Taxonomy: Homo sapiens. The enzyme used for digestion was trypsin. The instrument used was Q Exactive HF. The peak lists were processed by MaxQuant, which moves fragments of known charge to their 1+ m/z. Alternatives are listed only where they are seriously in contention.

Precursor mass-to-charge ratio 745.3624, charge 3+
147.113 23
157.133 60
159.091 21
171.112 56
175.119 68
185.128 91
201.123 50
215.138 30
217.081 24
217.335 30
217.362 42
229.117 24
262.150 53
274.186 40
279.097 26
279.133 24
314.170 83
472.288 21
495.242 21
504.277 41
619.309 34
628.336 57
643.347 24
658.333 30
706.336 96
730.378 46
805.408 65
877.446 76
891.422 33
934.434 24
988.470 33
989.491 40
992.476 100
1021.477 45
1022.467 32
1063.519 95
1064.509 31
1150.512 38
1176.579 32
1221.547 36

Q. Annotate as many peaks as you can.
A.
175.119,y1
262.150,y2
504.277,y4
619.309,y5
706.336,y6
805.408,y7
934.434,y8
1021.477,y9
1150.512,y10
1221.547,y11
171.112,b2
658.333,b7

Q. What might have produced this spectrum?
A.
  VAVTASEVQQAESEVSDIESR (99%)

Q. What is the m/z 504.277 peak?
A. That peak, m/z 504.277, is y4: the last 4 residues (IESR), charge 1+.

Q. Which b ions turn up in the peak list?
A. b2 and b7.